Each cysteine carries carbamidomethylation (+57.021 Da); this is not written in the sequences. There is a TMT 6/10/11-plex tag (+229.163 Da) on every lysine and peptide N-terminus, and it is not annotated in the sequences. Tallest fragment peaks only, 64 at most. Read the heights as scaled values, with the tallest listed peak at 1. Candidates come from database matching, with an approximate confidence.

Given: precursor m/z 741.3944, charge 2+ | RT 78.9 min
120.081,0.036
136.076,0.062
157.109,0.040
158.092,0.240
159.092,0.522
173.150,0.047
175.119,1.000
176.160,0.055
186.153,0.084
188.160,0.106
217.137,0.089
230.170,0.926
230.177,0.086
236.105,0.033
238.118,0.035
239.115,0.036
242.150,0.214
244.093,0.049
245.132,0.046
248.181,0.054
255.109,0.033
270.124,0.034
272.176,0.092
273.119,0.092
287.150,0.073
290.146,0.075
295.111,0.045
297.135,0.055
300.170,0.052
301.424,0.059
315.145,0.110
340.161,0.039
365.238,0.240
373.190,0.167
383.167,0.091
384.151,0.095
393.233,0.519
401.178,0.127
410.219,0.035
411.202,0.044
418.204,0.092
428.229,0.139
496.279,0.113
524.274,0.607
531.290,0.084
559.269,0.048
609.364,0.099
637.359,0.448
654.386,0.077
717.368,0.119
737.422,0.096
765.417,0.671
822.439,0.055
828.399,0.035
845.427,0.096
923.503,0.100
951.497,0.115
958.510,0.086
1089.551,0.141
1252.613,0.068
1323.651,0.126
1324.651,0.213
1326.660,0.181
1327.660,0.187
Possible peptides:
  YMIQWIQDR [very high, 99%]
Mods: only the fixed ones; Monoisotopic mass: 1480.7700 Da; Error: +2.9 ppm; Intensity explained: 80%; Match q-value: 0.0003; Organism: Mus musculus
Fragment ions: 175.119 -> y1, 230.170 -> intact tag, 765.417 -> b4, 524.274 -> b2, 159.092 -> imm(W), 393.233 -> b1, 637.359 -> b3, 365.238 -> a1, 158.092 -> y1-NH3, 242.150 -> IQ internal, 373.190 -> MIQ internal, 1089.551 -> y8, 428.229 -> IQW internal, 401.178 -> y3-NH3, 717.368 -> y5, 951.497 -> b5, 496.279 -> a2, 315.145 -> QW internal, 923.503 -> a5, 609.364 -> a3, 737.422 -> a4, 845.427 -> y6, 418.204 -> y3, 272.176 -> WI-CO internal, 273.119 -> y2-NH3, 217.137 -> MI-CO internal, 958.510 -> y7, 531.290 -> y4, 290.146 -> y2, 287.150 -> QW-CO internal, 136.076 -> imm(Y), 300.170 -> WI internal, 244.093 -> QD internal, 559.269 -> MIQW internal, 245.132 -> MI internal, 157.109 -> y1-H2O, 828.399 -> y6-NH3

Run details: This one is from Mus musculus. The sample: run type: fraction series; material: hippocampus; time: 12 months of age; extract: RIPA-insoluble fraction (8 M urea, 2% SDS); tmt mix: wild type and N40K transgenic; fraction: 32. Proteins were digested with trypsin. The peptide ions were fragmented by HCD; the mass spectrometer was Q Exactive HF.